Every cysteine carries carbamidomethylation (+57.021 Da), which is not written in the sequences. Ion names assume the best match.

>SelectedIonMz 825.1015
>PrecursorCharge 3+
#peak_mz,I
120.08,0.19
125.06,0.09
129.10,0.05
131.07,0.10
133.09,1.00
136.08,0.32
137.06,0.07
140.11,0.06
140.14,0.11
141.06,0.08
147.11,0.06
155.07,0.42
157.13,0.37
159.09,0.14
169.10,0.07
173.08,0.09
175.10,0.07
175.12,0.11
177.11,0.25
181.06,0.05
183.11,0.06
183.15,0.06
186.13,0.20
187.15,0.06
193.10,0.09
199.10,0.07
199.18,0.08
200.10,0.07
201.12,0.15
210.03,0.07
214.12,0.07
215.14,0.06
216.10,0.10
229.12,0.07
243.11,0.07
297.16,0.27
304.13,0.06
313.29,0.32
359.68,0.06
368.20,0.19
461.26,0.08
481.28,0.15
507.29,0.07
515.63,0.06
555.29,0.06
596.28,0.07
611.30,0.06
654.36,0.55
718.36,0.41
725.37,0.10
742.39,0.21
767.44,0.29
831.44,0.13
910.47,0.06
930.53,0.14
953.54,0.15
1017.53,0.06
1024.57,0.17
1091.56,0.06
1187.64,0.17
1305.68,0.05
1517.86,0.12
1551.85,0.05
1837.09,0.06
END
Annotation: y1 (175.12), y6 (718.36), y6++ (359.68), y7 (831.44), y9 (1017.53), b2 (243.11), b6 (742.39), b8 (910.47), y6-CH4SO (654.36), y7-CH4SO (767.44), y9-CH4SO (953.54), y11-CH4SO (1187.64), b5-H2O (611.30), b6-NH3 (725.37), b10-H2O (1091.56), immonium Y (136.08), immonium W (159.09)
Leading candidate: QNWSLLPAQAIYASVLPGELM[Oxidation]R (0.90)
PTMs: oxidation on M21
Mass error: -0.3 ppm
Bond coverage: 7 of 21
Measured neutral mass: 2472.283 Da
Residues whose order the peaks leave open: Q1-N2, W3-L6, P7-A8, Q9-A13, S14-V15, P17-M21

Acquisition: Species: Homo sapiens. Proximity-labelling proteomics to find proteins interacting with the Kv1.3 potassium channel in Jurkat T cells. TurboID was fused to the N or C terminus of Kv1.3, or to a C-terminal fusion lacking the PDZ-binding motif, and stably expressed. Biotinylated proteins (streptavidin pull-down) and whole-cell proteomes were compared with untransduced control cells (n=3 per group). Digested with trypsin. Mass spectrometer: Q Exactive. Charge deconvolution was applied to those fragments whose charge was readable.